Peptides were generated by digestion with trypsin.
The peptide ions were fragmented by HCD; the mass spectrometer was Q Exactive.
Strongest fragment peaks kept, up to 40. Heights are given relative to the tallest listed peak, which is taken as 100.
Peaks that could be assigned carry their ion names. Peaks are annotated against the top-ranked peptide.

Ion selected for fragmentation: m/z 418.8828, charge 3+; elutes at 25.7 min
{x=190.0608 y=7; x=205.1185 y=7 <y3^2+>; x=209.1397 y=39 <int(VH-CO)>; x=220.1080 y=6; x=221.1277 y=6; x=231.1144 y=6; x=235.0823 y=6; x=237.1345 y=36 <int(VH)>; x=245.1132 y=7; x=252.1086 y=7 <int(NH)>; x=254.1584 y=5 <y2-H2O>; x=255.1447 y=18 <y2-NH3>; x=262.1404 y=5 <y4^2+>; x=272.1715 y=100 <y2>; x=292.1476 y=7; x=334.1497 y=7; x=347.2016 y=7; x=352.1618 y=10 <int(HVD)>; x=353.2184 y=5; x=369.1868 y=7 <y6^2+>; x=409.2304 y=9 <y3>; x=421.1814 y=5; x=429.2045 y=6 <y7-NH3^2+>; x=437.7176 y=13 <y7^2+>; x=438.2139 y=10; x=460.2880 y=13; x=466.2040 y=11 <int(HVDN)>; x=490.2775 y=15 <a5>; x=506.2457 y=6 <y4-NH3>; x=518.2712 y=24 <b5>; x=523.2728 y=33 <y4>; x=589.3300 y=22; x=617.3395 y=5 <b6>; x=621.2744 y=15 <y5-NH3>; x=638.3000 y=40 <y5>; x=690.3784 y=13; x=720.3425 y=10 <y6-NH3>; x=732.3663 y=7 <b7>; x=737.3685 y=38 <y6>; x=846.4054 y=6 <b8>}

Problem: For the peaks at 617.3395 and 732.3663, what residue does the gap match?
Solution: Subtraction gives 115.0268, which matches the residue mass of aspartate (D) (115.0269).

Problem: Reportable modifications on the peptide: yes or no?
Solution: Yes. Modification list: cyclisation to pyroglutamate on the N-terminus.

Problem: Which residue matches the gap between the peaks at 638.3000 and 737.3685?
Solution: Difference 99.0685, in line with valine (V) (residue mass 99.0684).

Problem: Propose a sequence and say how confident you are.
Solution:
1. [Gln->pyro-Glu]-QGLVHVDNHPR	99%
Probably mixed in: FTELATR (2+), giving y3 347.2016, y4 460.2880, y5 589.3300, y6 690.3784